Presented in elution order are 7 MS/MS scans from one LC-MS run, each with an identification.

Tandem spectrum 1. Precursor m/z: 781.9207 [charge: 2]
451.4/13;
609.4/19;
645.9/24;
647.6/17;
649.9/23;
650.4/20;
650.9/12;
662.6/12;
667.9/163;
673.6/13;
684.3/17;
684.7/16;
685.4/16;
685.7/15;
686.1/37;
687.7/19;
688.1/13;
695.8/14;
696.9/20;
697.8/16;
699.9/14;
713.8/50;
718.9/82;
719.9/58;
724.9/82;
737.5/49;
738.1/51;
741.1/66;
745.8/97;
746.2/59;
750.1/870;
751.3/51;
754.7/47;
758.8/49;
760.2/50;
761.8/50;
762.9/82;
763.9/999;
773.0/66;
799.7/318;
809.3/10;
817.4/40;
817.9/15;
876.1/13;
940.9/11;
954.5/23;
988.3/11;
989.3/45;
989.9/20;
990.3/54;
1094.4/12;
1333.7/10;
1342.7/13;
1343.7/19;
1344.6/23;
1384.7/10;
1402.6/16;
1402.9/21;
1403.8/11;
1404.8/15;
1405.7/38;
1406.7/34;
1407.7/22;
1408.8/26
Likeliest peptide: (+304.21)-GTM(+15.99)GSAETGK(+304.21)
Probability: 90%
Protein match: Putative lipoprotein (KY5_5303, A0A291QF37) | Location: 83-92 | Residues whose order the peaks leave open: G1-E7, T8-K10
Peak identities: 954.5 b7, 773.0 parent-H2O 2+

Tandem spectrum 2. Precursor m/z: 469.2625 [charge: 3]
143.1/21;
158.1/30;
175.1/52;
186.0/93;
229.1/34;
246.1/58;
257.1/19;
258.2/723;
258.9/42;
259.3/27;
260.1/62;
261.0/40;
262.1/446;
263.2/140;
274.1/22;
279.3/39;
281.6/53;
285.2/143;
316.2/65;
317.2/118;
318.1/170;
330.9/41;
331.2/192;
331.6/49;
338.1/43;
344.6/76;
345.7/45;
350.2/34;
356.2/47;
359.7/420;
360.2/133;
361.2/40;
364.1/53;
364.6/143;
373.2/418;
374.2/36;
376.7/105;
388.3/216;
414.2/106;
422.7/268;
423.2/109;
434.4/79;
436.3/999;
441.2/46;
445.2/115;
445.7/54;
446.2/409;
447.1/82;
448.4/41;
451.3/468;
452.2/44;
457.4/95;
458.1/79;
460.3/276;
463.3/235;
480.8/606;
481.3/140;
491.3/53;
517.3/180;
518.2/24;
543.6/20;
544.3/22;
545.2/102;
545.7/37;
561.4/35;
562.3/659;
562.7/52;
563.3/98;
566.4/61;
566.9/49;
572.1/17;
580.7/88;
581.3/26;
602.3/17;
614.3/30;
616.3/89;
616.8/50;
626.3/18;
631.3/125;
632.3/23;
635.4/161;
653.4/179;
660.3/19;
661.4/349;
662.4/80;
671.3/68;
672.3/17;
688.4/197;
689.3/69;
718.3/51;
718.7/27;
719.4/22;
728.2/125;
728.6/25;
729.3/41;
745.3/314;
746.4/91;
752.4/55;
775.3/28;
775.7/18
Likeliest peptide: (+304.21)-SVAVGGNAEAAR
Probability: 99%
Protein match: ABC transporter integral membrane protein (KY5_6927, A0A291QKH0) | Location: 214-225 | Residues whose order the peaks leave open: S1-V2
Peak identities: 175.1 y1 +R, 317.2 y3 +AA, 446.2 y4 +E, 517.3 y5 +A, 631.3 y6 +N, 316.2 y6 2+, 688.4 y7 +G, 344.6 y7 2+, 745.3 y8 +G, 373.2 y8 2+, 422.7 y9 2+ +V, 491.3 b2 +(+304.21)-SV, 562.3 b3 +A, 661.4 b4 +V, 359.7 b5 2+ +G, 388.3 b6 2+ +G, 445.2 b7 2+ +N, 480.8 b8 2+ +A, 545.2 b9 2+ +E, 580.7 b10 2+ +A, 616.3 b11 2+ +A, 544.3 b3-H2O, 436.3 b7-H2O 2+, 447.1 y4 iso1, 518.2 y5 iso1, 632.3 y6 iso1, 662.4 b4 iso1, 689.3 y7 iso1, 746.4 y8 iso1

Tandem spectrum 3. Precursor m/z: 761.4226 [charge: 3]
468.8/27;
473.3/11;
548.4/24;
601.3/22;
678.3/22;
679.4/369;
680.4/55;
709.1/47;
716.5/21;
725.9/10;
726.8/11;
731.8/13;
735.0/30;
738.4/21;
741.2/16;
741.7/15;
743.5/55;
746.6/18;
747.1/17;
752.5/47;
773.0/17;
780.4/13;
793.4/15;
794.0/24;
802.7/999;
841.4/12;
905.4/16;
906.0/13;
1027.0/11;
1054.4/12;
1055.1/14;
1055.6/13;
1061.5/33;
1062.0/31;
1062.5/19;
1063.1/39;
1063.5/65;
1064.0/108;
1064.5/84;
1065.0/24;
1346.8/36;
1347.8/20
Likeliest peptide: (+304.21)-ASTDTRPTVVVLHGAPGSGR
Probability: 90%
Protein match: AAA+ ATPase domain-containing protein (KY5_5107c, A0A291QFB1) | Location: 267-286 | Residues whose order the peaks leave open: A1-D4, T5-R6, P7-V11, G14-R20
Peak identities: 601.3 y7, 738.4 y8 +H, 1346.8 y14, 802.7 y16 2+ +TR, 679.4 b4, 468.8 b6 2+ +TR, 716.5 b11 2+, 680.4 b4 iso1, 1347.8 y14 iso1

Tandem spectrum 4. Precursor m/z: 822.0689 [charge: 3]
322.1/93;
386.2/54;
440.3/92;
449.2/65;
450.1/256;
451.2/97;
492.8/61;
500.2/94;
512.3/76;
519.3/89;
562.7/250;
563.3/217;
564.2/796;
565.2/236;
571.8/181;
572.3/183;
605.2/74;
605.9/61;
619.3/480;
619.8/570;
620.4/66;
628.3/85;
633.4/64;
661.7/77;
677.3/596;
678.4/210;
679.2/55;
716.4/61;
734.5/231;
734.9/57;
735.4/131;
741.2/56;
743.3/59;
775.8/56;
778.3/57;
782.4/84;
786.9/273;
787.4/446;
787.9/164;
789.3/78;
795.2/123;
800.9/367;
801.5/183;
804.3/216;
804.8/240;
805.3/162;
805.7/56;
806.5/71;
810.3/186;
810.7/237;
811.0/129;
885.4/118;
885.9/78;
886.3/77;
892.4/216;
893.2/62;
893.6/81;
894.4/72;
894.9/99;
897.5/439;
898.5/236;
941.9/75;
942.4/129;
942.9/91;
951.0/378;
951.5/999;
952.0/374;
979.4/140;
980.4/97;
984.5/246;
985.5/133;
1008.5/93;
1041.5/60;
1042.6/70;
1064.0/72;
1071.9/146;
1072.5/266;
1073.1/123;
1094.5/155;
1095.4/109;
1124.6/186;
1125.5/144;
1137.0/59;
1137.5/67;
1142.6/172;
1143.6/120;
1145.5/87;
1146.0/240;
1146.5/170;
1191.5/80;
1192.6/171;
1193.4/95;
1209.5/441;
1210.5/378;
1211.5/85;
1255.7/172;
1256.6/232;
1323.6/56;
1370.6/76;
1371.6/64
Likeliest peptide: (+304.21)-TINTYSGTIDDSSQLNQM(+15.99)R
Probability: 99%
Protein match: Choice-of-anchor A family protein (KY5_0764, A0A291Q2F1) | Location: 276-294 | Residues whose order the peaks leave open: T1-I2, S13-Q14
Peak identities: 322.1 y2 +M(+15.99)R, 450.1 y3 +Q, 564.2 y4 +N, 677.3 y5 +L, 892.4 y7 +SQ, 979.4 y8 +S, 1094.5 y9 +D, 1209.5 y10 +D, 605.2 y10 2+, 741.2 y13 2+ +GTI, 519.3 b2 +(+304.21)-TI, 633.4 b3 +N, 734.5 b4 +T, 897.5 b5 +Y, 984.5 b6 +S, 1041.5 b7 +G, 1142.6 b8 +T, 1255.7 b9 +I, 628.3 b9 2+, 1370.6 b10 +D, 786.9 b12 2+ +DS, 894.9 b14 2+ +SQ, 951.5 b15 2+ +L, 1008.5 b16 2+ +N, 1072.5 b17 2+ +Q, 1145.5 b18 2+ +M(+15.99), 1192.6 y10-NH3, 716.4 b4-H2O, 1124.6 b8-H2O, 619.3 b9-H2O 2+, 885.4 b14-H2O 2+, 451.2 y3 iso1, 565.2 y4 iso1, 678.4 y5 iso1, 898.5 b5 iso1, 980.4 y8 iso1, 985.5 b6 iso1, 1095.4 y9 iso1, 1143.6 b8 iso1, 1193.4 y10-NH3 iso1, 1210.5 y10 iso1, 1371.6 b10 iso1

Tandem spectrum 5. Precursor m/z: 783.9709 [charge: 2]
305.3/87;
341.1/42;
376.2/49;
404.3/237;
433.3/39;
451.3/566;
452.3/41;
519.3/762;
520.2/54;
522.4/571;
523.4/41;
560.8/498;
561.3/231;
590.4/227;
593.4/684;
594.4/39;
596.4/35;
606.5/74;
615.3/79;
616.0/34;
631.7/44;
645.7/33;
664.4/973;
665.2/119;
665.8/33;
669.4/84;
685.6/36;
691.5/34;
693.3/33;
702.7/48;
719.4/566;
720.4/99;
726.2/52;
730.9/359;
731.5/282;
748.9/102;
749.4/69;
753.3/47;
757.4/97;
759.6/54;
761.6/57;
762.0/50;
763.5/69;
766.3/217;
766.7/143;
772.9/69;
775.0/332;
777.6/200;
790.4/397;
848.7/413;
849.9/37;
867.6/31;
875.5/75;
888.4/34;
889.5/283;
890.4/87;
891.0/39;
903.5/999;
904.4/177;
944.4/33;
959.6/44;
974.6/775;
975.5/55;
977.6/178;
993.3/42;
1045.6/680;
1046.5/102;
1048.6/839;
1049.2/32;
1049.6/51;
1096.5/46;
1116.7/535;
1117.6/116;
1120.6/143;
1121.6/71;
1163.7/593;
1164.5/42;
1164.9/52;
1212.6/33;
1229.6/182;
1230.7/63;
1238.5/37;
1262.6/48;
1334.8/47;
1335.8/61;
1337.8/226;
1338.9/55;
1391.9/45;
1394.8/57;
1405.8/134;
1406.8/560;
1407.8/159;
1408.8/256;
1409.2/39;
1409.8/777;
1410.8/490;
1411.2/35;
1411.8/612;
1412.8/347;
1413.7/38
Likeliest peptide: (+304.21)-VDAEAIAAAK(+304.21)
Probability: 99%
Protein match: D-3-phosphoglycerate dehydrogenase (KY5_5674, A0A291QGG2) | Location: 60-69 | Residues whose order the peaks leave open: none
Peak identities: 451.3 y1 +K(+304.21), 522.4 y2 +A, 593.4 y3 +A, 664.4 y4 +A, 777.6 y5 +I, 848.7 y6 +A, 977.6 y7 +E, 1048.6 y8 +A, 1163.7 y9 +D, 404.3 b1 +(+304.21)-V, 519.3 b2 +D, 590.4 b3 +A, 719.4 b4 +E, 790.4 b5 +A, 903.5 b6 +I, 974.6 b7 +A, 1045.6 b8 +A, 1116.7 b9 +A, 433.3 y1-H2O, 959.6 y7-H2O, 691.5 a4, 875.5 a6, 775.0 parent-H2O 2+, 452.3 y1 iso1, 520.2 b2 iso1, 523.4 y2 iso1, 594.4 y3 iso1, 720.4 b4 iso1, 904.4 b6 iso1, 975.5 b7 iso1, 1046.5 b8 iso1, 1117.6 b9 iso1, 1164.5 y9 iso1

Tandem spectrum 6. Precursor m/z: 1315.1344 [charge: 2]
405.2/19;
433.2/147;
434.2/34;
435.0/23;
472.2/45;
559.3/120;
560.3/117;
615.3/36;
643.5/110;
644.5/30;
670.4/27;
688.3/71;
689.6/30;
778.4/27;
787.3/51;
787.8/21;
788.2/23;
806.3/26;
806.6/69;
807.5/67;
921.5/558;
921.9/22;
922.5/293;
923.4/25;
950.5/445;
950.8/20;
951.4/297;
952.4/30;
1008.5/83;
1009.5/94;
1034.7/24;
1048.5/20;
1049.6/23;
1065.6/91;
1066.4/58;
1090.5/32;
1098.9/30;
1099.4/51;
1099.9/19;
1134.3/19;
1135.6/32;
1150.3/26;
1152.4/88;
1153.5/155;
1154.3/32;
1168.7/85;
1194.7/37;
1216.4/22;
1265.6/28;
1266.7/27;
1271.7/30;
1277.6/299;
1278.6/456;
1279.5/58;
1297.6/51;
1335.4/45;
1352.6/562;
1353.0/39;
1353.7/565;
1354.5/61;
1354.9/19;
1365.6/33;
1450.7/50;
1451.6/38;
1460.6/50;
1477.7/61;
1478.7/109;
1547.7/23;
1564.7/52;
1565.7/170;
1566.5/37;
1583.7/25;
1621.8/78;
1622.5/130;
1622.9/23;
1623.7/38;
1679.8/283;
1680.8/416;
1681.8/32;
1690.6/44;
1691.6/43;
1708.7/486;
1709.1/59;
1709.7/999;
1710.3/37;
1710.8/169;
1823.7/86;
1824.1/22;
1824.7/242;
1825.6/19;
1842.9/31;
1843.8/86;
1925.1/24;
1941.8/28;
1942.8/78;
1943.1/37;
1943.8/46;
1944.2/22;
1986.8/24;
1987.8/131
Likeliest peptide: (+304.21)-GAPLYDSGPDSLSDYVESPEAR
Probability: 99%
Protein match: Xaa-Pro dipeptidyl-peptidase C-terminal domain-containing protein (KY5_7108, A0A291QKT7) | Location: 250-271 | Residues whose order the peaks leave open: G1-A2, P3-L4, G8-D10, S13-D14, P19-R22
Peak identities: 472.2 y4, 559.3 y5 +S, 688.3 y6 +E, 787.3 y7 +V, 950.5 y8 +Y, 1152.4 y10 +SD, 1265.6 y11 +L, 1352.6 y12 +S, 1621.8 y15 +GPD, 1708.7 y16 +S, 1823.7 y17 +D, 1986.8 y18 +Y, 433.2 b2 +(+304.21)-GA, 643.5 b4 +PL, 921.5 b6 +YD, 1008.5 b7 +S, 1277.6 b10 +GPD, 1477.7 b12 +SL, 1679.8 b14 +SD, 1842.9 b15 +Y, 670.4 y6-H2O, 1450.7 y13-NH3, 405.2 a2, 778.4 a5, 1065.6 b8 or y9, 434.2 b2 iso1, 644.5 b4 iso1, 1266.7 y11 iso1, 1451.6 y13-NH3 iso1

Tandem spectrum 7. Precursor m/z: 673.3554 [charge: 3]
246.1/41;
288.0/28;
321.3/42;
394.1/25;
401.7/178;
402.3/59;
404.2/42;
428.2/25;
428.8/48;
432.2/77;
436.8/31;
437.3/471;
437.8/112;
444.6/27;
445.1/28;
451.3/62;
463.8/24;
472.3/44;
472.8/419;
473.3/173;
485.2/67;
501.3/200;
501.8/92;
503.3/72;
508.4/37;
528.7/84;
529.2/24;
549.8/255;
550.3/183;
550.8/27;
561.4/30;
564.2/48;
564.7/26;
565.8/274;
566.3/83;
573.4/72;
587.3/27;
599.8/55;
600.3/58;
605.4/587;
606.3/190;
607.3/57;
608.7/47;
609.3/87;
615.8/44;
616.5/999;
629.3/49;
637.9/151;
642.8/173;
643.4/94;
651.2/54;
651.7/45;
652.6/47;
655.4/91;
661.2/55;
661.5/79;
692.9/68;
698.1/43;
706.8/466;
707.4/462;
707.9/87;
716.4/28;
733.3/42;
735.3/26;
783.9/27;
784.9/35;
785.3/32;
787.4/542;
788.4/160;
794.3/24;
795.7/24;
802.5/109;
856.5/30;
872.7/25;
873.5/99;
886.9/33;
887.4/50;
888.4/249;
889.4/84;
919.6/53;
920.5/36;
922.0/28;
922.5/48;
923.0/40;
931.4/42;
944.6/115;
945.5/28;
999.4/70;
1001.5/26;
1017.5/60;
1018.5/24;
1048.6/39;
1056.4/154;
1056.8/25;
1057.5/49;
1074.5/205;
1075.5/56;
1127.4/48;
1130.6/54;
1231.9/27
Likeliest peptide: (+304.21)-VVLGEAAGETPEEWAR
Probability: 99%
Protein match: Ribokinase (rbsK, A0A291QIF6) | Location: 195-210 | Residues whose order the peaks leave open: V1-V2, L3-E5, P11-E13, A15-R16
Peak identities: 246.1 y2 +AR, 432.2 y3 +W, 787.4 y6 +PEE, 888.4 y7 +T, 1017.5 y8 +E, 1074.5 y9 +G, 573.4 y10 2+ +A, 608.7 y11 2+ +A, 503.3 b2 +(+304.21)-VV, 802.5 b5 +LGE, 401.7 b5 2+, 873.5 b6 +A, 437.3 b6 2+, 944.6 b7 +A, 472.8 b7 2+, 1001.5 b8 +G, 501.3 b8 2+, 1130.6 b9 +E, 565.8 b9 2+, 655.4 b4-H2O, 616.5 b3 or b10 2+, 788.4 y6 iso1, 889.4 y7 iso1, 945.5 b7 iso1, 1018.5 y8 iso1, 1075.5 y9 iso1

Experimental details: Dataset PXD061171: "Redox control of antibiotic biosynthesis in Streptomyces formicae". Sample origin: Streptomyces formicae. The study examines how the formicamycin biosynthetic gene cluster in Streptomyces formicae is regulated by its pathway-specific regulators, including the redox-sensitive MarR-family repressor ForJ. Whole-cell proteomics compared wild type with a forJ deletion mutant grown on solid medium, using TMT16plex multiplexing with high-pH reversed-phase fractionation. Sample conditions: material: whole-cell biomass; medium: SFM agar; time: 5 days growth. Protease for the digest: trypsin. MS/MS on Orbitrap Eclipse, fragmentation by CID. MS2 resolution: low (0.5 m/z tolerance).